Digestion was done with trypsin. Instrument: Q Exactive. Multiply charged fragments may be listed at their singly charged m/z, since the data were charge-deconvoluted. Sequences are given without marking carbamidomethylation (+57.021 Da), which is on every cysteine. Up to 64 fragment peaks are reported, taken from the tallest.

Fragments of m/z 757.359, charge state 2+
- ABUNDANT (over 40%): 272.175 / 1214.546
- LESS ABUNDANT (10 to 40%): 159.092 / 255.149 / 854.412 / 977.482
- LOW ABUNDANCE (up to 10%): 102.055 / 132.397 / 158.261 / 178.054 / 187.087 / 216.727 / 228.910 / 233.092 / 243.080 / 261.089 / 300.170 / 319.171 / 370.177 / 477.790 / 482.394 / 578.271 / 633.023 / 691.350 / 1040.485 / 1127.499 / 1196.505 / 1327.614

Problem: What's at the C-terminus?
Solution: The residue is arginine (R).

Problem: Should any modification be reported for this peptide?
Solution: No modifications to list.

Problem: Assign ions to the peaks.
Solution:
y3 +SGR 319.171
y5 +QM 578.271
y6 +I 691.350
y7 +Y 854.412
y9 +GE 1040.485
y10 +S 1127.499
y11 +S 1214.546
y12 +I 1327.614
b2 +WI 300.170
a2 272.175
immonium E 102.055
immonium W 159.092

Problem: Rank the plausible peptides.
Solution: WISSGEYIQMSGR
Confidence: very high, 99%

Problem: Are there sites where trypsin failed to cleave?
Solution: No missed sites.

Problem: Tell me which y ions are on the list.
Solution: y3, y5, y6, y7, y9, y10, y11 and y12.

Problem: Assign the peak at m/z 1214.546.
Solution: mz=1214.546; ion=y11; description=the last 11 residues (SSGEYIQMSGR), charge 1+

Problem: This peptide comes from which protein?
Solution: Exosome RNA helicase MTR4 (MTREX, P42285), residues 511 to 523.